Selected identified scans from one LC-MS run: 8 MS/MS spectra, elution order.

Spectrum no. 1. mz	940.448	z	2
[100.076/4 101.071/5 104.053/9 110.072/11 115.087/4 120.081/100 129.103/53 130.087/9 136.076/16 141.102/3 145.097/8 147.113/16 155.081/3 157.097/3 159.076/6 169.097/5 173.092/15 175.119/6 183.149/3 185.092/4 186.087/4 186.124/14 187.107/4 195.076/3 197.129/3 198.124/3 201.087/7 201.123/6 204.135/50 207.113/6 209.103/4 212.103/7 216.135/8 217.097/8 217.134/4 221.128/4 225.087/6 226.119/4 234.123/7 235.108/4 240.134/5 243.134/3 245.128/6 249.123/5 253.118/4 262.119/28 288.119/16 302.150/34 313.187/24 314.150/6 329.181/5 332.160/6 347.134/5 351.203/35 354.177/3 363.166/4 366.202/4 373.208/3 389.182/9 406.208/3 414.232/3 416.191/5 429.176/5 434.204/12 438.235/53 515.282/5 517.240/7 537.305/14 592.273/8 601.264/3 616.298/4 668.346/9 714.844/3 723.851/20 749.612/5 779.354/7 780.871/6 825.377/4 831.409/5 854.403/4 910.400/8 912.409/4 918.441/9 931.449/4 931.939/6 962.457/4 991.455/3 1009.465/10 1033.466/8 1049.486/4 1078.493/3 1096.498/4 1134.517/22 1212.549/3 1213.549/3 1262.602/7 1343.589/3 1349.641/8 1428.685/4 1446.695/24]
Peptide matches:
* ATFNPSKTDSYMVSFGK: 0.99
Intensity explained: 77%
Residues the ladder does not order: A1-T2
Fragment matches:
  104.053 imm M
  120.081 imm F
  129.103 y1-H2O
  130.087 y1-NH3
  136.076 imm Y
  145.097 a2
  147.113 y1
  155.081 b2-H2O
  157.097 internal PS-CO
  173.092 b2
  185.092 internal PS
  186.124 y2-H2O
  187.107 y2-NH3
  198.124 internal SK-H2O
  204.135 y2
  207.113 internal SF-CO
  212.103 internal NP
  216.135 internal SK
  217.097 internal SF-H2O
  221.128 internal TF-CO
  234.123 internal FN-CO
  235.108 internal SF
  249.123 internal TF
  262.119 internal FN
  302.150 b3-H2O
  313.187 internal PSK
  351.203 y3
  363.166 internal TFN
  406.208 a4
  414.232 internal PSKT
  416.191 b4-H2O
  434.204 b4
  438.235 y4
  517.240 y9²⁺
  537.305 y5
  601.264 b6-NH3
  616.298 internal PSKTDS
  668.346 y6
  714.844 y13-H2O²⁺
  723.851 y13²⁺
  780.871 y14²⁺
  831.409 y7
  854.403 y15²⁺
  918.441 y8
  931.449 parent-H2O²⁺
  931.939 parent-NH3²⁺
  962.457 b9
  1033.466 y9
  1049.486 b10
  1134.517 y10
  1212.549 b11
  1213.549 b11 iso1
  1262.602 y11
  1343.589 b12
  1349.641 y12
  1428.685 y13-H2O
  1446.695 y13

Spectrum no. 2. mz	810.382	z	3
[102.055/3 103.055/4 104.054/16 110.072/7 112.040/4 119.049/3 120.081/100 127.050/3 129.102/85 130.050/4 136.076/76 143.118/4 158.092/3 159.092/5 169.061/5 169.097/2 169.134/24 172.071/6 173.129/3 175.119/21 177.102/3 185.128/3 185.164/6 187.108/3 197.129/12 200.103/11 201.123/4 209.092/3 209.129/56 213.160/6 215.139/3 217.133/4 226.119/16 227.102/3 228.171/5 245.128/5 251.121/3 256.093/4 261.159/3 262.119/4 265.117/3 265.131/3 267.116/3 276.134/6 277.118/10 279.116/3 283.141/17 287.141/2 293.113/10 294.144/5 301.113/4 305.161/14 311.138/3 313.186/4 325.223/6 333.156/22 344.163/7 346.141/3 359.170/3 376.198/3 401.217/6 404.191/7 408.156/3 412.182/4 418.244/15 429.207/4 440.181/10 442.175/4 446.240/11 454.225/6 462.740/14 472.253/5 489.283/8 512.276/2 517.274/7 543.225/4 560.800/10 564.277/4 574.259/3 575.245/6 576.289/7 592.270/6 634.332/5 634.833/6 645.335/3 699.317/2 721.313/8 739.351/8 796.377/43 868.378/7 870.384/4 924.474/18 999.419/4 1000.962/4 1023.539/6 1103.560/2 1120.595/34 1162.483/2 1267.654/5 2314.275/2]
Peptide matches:
* [Acetyl]-SGNKYEFMYFPVKGYGNMVR: 0.99
Intensity explained: 59%
Residues the ladder does not order: G2-N3, G16-V19
Fragment matches:
  102.055 a1
  104.054 imm M
  120.081 imm F
  130.050 b1
  136.076 imm Y
  158.092 y1-NH3
  169.061 b2-H2O
  169.134 internal PV-CO
  172.071 internal GN
  175.119 y1
  197.129 internal PV
  217.133 internal FP-CO
  228.171 internal VK
  245.128 internal FP
  251.121 internal FM-CO
  265.117 internal YE-CO
  277.118 internal EF
  279.116 internal FM
  283.141 internal YF-CO
  293.113 internal YE
  301.113 b3
  311.138 internal YF
  325.223 internal PVK
  408.156 internal EFM
  412.182 b4-NH3
  429.207 b4
  440.181 internal YEF
  442.175 internal FMY
  454.225 y8-NH3²⁺
  462.740 y8²⁺
  512.276 y9²⁺
  560.800 y10²⁺
  564.277 a5
  574.259 b5-H2O
  575.245 b5-NH3
  576.289 y5
  592.270 b5
  634.332 y11²⁺
  634.833 y11²⁺ iso1
  721.313 b6
  739.351 y6
  796.377 y7
  868.378 b7
  924.474 y8
  999.419 b8
  1000.962 y16²⁺
  1023.539 y9
  1103.560 y10-NH3
  1120.595 y10
  1162.483 b9
  1267.654 y11

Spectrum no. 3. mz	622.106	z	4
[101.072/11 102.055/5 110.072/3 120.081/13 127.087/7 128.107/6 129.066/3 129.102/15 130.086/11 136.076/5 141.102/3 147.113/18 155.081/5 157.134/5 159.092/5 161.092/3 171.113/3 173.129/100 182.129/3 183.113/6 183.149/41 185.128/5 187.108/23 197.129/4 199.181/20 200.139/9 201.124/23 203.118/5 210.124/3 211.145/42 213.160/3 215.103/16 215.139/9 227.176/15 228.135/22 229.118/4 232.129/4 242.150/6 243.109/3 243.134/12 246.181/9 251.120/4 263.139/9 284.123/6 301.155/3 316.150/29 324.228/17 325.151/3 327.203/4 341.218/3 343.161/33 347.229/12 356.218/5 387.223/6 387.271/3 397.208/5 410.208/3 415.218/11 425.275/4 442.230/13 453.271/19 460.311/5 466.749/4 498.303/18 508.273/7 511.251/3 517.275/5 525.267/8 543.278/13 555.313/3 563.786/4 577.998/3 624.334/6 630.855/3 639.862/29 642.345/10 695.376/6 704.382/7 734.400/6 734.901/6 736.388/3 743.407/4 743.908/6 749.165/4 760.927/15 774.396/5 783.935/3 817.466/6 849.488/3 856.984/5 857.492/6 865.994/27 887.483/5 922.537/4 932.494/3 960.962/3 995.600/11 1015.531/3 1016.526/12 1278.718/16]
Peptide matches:
* SIDVQVLPLLEPADHREIITVK: 0.99
Intensity explained: 79%
Residues the ladder does not order: S1-I2, P12-D14, H15-I18
Fragment matches:
  101.072 imm Q
  102.055 imm E
  110.072 imm H
  129.102 y1-H2O
  130.086 y1-NH3
  147.113 y1
  173.129 a2
  183.113 b2-H2O
  183.149 internal LP-CO
  187.108 internal DV-CO
  197.129 internal IT-H2O
  199.181 internal LL-CO
  200.139 internal VQ-CO
  201.124 b2
  211.145 internal LP
  213.160 internal VL
  215.103 internal DV
  215.139 internal IT
  227.176 internal LL
  228.135 internal VQ
  229.118 internal ID
  243.134 internal LE
  246.181 y2
  284.123 internal PAD
  316.150 b3
  324.228 internal LPL
  327.203 internal VQV
  341.218 internal QVL
  343.161 internal DVQ
  347.229 y3
  356.218 internal LLE
  387.223 a4
  397.208 b4-H2O
  415.218 b4
  442.230 internal DVQV
  453.271 internal PLLE
  460.311 y4
  498.303 y8²⁺
  525.267 b5-H2O
  543.278 b5
  624.334 b6-H2O
  630.855 y11-H2O²⁺
  639.862 y11²⁺
  642.345 b6
  695.376 y12-H2O²⁺
  704.382 y12²⁺
  760.927 y13²⁺
  817.466 y14²⁺
  856.984 y15-H2O²⁺
  857.492 y15-H2O²⁺ iso1
  865.994 y15²⁺
  922.537 y16²⁺
  995.600 y8
  1278.718 y11

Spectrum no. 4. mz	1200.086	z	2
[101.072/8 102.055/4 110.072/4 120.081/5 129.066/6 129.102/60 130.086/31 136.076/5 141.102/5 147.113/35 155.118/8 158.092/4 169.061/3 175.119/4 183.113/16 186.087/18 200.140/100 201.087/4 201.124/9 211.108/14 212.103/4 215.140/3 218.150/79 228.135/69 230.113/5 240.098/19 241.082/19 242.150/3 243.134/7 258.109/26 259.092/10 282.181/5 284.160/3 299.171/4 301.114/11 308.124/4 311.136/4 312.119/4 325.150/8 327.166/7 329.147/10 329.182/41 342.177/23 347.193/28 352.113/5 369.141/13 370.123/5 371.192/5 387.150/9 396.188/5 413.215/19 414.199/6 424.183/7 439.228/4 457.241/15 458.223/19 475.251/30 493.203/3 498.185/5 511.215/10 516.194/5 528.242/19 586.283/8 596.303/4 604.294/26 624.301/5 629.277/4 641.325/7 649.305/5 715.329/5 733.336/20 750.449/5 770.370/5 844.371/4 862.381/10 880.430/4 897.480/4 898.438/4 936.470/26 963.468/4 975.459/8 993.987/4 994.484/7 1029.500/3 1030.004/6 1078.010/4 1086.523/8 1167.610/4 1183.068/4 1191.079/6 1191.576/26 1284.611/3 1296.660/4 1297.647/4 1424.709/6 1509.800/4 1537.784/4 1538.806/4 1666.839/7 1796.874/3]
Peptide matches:
* NLNADLEQLREQLEEEQEAK: 0.99
Intensity explained: 86%
Residues the ladder does not order: N1-L2, Q8-R10
Fragment matches:
  101.072 imm Q
  102.055 imm E
  129.102 y1-H2O
  130.086 y1-NH3
  147.113 y1
  158.092 internal NA-CO
  186.087 internal NA
  200.140 a2
  201.087 internal EA
  201.124 y2-NH3
  211.108 b2-NH3
  215.140 internal LE-CO
  218.150 y2
  228.135 b2
  230.113 internal EQ-CO
  240.098 internal EQ-H2O
  241.082 internal EE-H2O
  242.150 internal QL
  243.134 internal LE
  258.109 internal EQ
  259.092 internal EE
  299.171 internal LNA
  301.114 internal NAD
  311.136 internal QEA-H2O
  325.150 b3-NH3
  329.147 internal QEA
  329.182 y3-H2O
  342.177 b3
  347.193 y3
  369.141 internal EEQ-H2O
  371.192 internal LEQ
  387.150 internal EEQ
  396.188 b4-NH3
  413.215 b4
  414.199 internal LNAD
  457.241 y4-H2O
  458.223 y4-NH3
  475.251 y4
  511.215 b5-NH3
  516.194 internal EEEQ
  528.242 b5
  586.283 y5-H2O
  604.294 y5
  624.301 b6-NH3
  641.325 b6
  715.329 y6-H2O
  733.336 y6
  770.370 b7
  844.371 y7-H2O
  862.381 y7
  936.470 y15²⁺
  975.459 y8
  993.987 y16²⁺
  994.484 b9-NH3
  1029.500 y17²⁺
  1030.004 y17²⁺ iso1
  1078.010 y18-NH3²⁺
  1086.523 y18²⁺
  1167.610 b10
  1191.079 parent-H2O²⁺
  1191.576 parent-NH3²⁺
  1296.660 b11
  1424.709 b12
  1509.800 a13
  1537.784 b13
  1666.839 b14

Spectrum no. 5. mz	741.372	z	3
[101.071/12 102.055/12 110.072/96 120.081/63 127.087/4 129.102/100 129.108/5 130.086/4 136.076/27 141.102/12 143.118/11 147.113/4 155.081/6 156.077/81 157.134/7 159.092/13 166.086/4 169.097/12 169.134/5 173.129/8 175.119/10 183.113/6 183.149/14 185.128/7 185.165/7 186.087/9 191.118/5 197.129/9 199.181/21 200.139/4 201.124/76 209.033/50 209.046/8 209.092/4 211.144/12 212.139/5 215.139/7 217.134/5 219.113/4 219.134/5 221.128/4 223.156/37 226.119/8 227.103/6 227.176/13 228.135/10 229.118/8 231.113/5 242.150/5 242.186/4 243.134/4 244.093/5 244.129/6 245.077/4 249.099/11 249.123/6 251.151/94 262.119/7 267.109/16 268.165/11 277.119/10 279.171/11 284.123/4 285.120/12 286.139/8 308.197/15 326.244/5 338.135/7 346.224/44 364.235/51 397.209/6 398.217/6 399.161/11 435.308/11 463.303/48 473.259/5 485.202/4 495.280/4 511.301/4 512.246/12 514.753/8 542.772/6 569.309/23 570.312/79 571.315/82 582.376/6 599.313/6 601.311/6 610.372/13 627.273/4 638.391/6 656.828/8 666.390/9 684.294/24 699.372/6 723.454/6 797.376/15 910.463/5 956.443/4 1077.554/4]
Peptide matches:
* DIKDGVREDVGQLLGDLNEH: 0.99
Intensity explained: 25%
Residues the ladder does not order: D1-I2, K3-D9, V10-Q12
Fragment matches:
  101.071 imm Q
  102.055 imm E
  110.072 imm H
  156.077 y1
  201.124 a2
  229.118 b2
  267.109 y2-H2O
  285.120 y2
  286.139 internal LGD
  399.161 y3
  512.246 y4
  514.753 b9²⁺
  627.273 y5
  656.828 b12²⁺
  684.294 y6
  797.376 y7
  910.463 y8

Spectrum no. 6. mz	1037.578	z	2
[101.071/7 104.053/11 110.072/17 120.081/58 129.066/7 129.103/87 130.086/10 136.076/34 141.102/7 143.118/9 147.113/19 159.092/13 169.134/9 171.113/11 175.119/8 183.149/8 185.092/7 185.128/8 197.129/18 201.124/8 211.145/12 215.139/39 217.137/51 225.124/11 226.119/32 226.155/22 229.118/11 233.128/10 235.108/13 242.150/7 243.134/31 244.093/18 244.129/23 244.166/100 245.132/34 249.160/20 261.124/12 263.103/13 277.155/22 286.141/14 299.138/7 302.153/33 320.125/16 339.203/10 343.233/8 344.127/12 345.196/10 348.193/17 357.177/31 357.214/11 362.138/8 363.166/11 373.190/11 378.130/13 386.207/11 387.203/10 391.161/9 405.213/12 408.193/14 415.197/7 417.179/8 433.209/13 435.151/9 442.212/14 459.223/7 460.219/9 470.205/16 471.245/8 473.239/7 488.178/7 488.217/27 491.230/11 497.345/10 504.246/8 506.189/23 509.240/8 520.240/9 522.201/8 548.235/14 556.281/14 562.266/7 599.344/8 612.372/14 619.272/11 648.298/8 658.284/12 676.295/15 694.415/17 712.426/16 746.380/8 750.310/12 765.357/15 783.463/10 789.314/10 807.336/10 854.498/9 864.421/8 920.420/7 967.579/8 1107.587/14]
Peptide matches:
* ELLDKLAALPYFTANAVPK: 0.99
Intensity explained: 35%
Residues the ladder does not order: E1-L2, L3-D4, P10-A16
Fragment matches:
  120.081 imm F
  129.103 y1-H2O
  130.086 y1-NH3
  136.076 imm Y
  147.113 y1
  215.139 a2
  225.124 b2-H2O
  226.155 y2-H2O
  243.134 b2
  244.166 y2
  343.233 y3
  357.214 internal LDK
  408.193 internal PYF
  471.245 b4
  509.240 internal PYFT
  599.344 b5
  694.415 b6-H2O
  712.426 b6
  783.463 b7
  854.498 b8
  967.579 b9
  1107.587 y10

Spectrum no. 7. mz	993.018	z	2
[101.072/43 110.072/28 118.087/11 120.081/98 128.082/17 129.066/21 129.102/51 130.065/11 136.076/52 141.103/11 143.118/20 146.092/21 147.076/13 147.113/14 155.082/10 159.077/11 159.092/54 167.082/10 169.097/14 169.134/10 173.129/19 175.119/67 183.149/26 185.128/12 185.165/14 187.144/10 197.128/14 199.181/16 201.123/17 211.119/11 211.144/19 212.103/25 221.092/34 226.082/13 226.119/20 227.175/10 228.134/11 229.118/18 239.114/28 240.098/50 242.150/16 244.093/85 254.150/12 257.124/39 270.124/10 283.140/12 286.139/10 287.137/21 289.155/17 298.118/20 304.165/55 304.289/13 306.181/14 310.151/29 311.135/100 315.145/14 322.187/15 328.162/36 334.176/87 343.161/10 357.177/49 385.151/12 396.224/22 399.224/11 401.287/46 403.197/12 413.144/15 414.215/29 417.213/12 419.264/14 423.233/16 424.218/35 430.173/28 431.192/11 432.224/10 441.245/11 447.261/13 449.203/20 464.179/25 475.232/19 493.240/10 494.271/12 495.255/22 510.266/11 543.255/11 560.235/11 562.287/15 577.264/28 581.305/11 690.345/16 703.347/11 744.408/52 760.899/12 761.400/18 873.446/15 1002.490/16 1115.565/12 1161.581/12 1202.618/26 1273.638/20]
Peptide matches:
* QQALASLASIEEPMDLIR: 0.99
Intensity explained: 30%
Residues the ladder does not order: A5-L7, P13-D15
Fragment matches:
  101.072 a1
  175.119 y1
  239.114 b2-H2O
  240.098 b2-NH3
  257.124 b2
  310.151 b3-H2O
  311.135 b3-NH3
  328.162 b3
  401.287 y3
  423.233 b4-H2O
  424.218 b4-NH3
  441.245 b4
  494.271 b5-H2O
  495.255 b5-NH3
  581.305 b6-H2O
  744.408 y6
  873.446 y7
  1002.490 y8
  1115.565 y9
  1202.618 y10
  1273.638 y11

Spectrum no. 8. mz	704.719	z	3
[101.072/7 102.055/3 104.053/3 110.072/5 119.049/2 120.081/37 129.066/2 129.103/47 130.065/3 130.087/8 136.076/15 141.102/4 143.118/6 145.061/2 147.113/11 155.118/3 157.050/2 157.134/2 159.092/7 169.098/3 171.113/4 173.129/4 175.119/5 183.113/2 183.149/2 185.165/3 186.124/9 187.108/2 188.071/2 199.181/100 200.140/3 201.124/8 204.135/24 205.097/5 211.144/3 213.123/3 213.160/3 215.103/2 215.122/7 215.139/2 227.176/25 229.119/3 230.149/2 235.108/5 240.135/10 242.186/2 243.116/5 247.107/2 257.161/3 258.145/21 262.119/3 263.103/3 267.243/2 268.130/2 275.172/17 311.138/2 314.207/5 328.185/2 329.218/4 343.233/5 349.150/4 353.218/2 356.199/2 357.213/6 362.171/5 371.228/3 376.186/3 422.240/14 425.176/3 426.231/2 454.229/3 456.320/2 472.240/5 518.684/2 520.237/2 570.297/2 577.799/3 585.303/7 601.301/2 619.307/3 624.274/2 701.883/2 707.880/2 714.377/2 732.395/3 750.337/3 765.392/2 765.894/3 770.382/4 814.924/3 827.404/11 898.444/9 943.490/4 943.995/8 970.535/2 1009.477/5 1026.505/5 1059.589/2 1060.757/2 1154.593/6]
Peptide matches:
* LLSGLVDFLKQAGGQYFAGK: 0.99
Intensity explained: 77%
Residues the ladder does not order: F8-L9, G14-Q15
Fragment matches:
  101.072 imm Q
  120.081 imm F
  129.066 internal AG
  129.103 y1-H2O
  130.087 y1-NH3
  136.076 imm Y
  143.118 internal GL-CO
  145.061 internal SG
  147.113 y1
  171.113 internal GL
  173.129 internal LS-CO
  183.113 internal LS-H2O
  185.165 internal LV-CO
  186.124 y2-H2O
  187.108 y2-NH3
  199.181 a2
  201.124 internal LS
  204.135 y2
  213.160 internal LV
  215.103 internal VD
  227.176 b2
  235.108 internal DF-CO
  242.186 internal LK
  257.161 y3-H2O
  258.145 y3-NH3
  263.103 internal DF
  275.172 y3
  311.138 internal YF
  314.207 b3
  328.185 internal LVD
  343.233 a4
  349.150 internal GQY
  353.218 b4-H2O
  357.213 internal SGLV
  362.171 internal VDF
  371.228 b4
  376.186 internal DFL
  422.240 y4
  577.799 y11²⁺
  585.303 y5
  707.880 y13²⁺
  765.392 y14²⁺
  765.894 y14²⁺ iso1
  770.382 y7
  814.924 y15²⁺
  827.404 y8
  898.444 y9
  943.490 y18²⁺
  943.995 y18²⁺ iso1
  1009.477 y10-NH3
  1026.505 y10
  1154.593 y11

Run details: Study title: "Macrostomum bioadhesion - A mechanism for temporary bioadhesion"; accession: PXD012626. Sample source (organism): Macrostomum lignano. Sample details: strain: DV1. The peptides come from proteins digested with trypsin. The fragmentation method was HCD, and the measurements were made on Q Exactive.